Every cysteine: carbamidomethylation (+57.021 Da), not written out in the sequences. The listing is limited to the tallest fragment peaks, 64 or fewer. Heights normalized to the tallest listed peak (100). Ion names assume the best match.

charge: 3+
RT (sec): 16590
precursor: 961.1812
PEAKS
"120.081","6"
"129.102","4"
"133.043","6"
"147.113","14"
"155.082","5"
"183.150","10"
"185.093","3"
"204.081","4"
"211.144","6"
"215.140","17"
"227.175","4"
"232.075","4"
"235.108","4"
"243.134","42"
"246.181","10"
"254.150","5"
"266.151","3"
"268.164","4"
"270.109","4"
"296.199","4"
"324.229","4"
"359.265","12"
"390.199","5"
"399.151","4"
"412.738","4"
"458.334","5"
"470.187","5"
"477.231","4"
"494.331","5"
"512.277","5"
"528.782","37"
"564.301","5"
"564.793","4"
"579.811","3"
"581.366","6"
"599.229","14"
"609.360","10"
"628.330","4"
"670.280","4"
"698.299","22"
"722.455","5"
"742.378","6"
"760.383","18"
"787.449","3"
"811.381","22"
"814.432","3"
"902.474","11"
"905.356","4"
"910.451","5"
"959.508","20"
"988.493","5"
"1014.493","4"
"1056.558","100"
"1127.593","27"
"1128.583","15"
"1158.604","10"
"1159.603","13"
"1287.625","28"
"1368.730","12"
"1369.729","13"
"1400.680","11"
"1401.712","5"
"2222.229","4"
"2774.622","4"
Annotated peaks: 147.113 [y1], 246.181 [y2], 359.265 [y3], 458.334 [y4], 787.449 [y7], 902.474 [y8], 959.508 [y9], 1056.558 [y10], 528.782 [y10^2], 1127.593 [y11], 564.301 [y11^2], 1287.625 [y12], 243.134 [b2], 390.199 [b3], 477.231 [b4], 760.383 [b7], 988.493 [b9], 1158.604 [b11], 1368.730 [b13], 129.102 [y1-H2O], 742.378 [b7-H2O], 215.140 [a2], 155.082 [internal GP], 183.150 [internal PL-CO], 185.093 [internal SP], 204.081 [internal CA-CO], 211.144 [internal PL], 227.175 [internal LL], 232.075 [internal CA], 235.108 [internal FS], 268.164 [internal LGP], 270.109 [internal PGD], 324.229 [internal PLL], 399.151 [internal PGDE], 470.187 [internal PGDEA], 599.229 [internal PGDEAE], 120.081 [Imm-F], 133.043 [Imm-C(cam)], 1159.603 [b11 13C], 1369.729 [b13 13C]
Ranked matches:
1. LEFSPSVLDLGPLLLCAPGDEAEVIVK: 0.99
Mods: only the fixed ones
Elemental formula: C131H213N29O41S
Calculated mass: 2880.5194 Da
Precursor mass error: +0.8 ppm
Bonds covered: 17 of 26

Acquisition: The sample derives from Homo sapiens. Digestion enzyme: trypsin. MS2 fragmentation method: HCD.